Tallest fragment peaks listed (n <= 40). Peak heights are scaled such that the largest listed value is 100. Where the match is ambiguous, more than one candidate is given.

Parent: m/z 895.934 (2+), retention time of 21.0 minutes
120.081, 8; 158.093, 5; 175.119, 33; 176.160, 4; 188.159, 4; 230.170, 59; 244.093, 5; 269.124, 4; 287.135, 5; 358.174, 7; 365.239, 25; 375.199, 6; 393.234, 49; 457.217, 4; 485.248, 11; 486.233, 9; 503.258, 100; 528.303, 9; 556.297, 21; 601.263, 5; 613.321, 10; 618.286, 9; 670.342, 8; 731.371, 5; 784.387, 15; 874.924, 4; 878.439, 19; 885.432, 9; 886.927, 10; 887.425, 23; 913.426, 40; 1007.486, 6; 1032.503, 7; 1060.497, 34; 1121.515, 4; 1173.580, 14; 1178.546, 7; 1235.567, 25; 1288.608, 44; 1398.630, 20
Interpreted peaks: 175.119 y_1+ | 375.199 y_3+ | 503.258 y_4+ | 618.286 y_5+ | 731.371 y_6+ | 878.439 y_7+ | 1007.486 y_8+ | 1121.515 y_9+ | 1178.546 y_10+ | 1235.567 y_11+ | 1398.630 y_12+ | 393.234 b_1+ | 556.297 b_2+ | 613.321 b_3+ | 670.342 b_4+ | 784.387 b_5+ | 913.426 b_6+ | 1060.497 b_7+ | 1173.580 b_8+ | 1288.608 b_9+ | 158.093 y_1-NH3+ | 287.135 y_2-NH3+ | 358.174 y_3-NH3+ | 485.248 y_4-H2O+ | 486.233 y_4-NH3+ | 601.263 y_5-NH3+ | 365.239 a_1+ | 528.303 a_2+ | 885.432 a_6+ | 1032.503 a_7+ | 886.927 p-H2O++ | 887.425 p-NH3++ | 244.093 internal NE | 120.081 immonium F | 230.170 whole tag
Rank 1: [+229.1629]-YYGGNEFIDQAER (0.99)
Chemical formula: C77[13C]4H116N19[15N]O26
Calculated mass: 1789.8474 Da
Explained intensity: 97%
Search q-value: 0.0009
Species: Chlamydomonas reinhardtii
Residues the ladder does not order: A11-E12

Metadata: The sample material stems from Chlamydomonas reinhardtii. Sample details: material: extracellular vesicles from culture medium. The peptides result from digestion with trypsin. Fragmentation by HCD; spectra measured on Orbitrap Fusion.